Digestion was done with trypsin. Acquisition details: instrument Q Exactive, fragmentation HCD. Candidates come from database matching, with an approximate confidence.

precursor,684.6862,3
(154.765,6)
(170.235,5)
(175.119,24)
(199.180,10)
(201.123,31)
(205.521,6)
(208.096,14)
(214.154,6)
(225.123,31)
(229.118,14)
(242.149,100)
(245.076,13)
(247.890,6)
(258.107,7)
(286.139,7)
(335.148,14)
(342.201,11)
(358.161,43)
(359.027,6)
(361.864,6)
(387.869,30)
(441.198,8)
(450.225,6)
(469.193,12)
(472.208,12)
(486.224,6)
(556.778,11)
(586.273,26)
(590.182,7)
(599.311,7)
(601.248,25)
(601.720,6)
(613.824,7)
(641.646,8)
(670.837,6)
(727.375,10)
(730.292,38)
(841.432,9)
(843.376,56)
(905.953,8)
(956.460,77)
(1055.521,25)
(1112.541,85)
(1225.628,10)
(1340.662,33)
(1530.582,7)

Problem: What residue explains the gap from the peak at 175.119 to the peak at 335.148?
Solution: The step is 160.029; cysteine (C) with carbamidomethylation has residue mass 160.031 and matches it.

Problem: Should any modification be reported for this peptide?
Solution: Yes. On the peptide: carbamidomethylation on C16.

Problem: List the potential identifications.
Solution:
1) LQEDIIDIGVIIEEHC[Carbamidomethyl]R	firm, 99%

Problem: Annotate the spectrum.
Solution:
175.119  y1
335.148  y2
472.208  y3
601.248  y4
730.292  y5
843.376  y6
956.460  y7
1055.521  y8
1112.541  y9
556.778  y9++
1225.628  y10
1340.662  y11
670.837  y11++
727.375  y12++
841.432  y14++
905.953  y15++
242.149  b2
486.224  b4
225.123  b2-NH3
469.193  b4-NH3
214.154  a2
201.123  DI-CO internal
229.118  DI internal
245.076  ED internal
258.107  QE internal
286.139  DIG internal
342.201  DII internal
358.161  EDI internal

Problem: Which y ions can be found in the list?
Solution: y1, y2, y3, y4, y5, y6, y7, y8, y9, y10, y11, y12, y14 and y15.

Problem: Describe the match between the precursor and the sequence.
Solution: From the calculated m/z, 684.6859, an error of +0.5 ppm follows.

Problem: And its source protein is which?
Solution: Dystrophin (TRIADDRAFT_30356, B3S724, Trichoplax adhaerens), residues 135 to 151.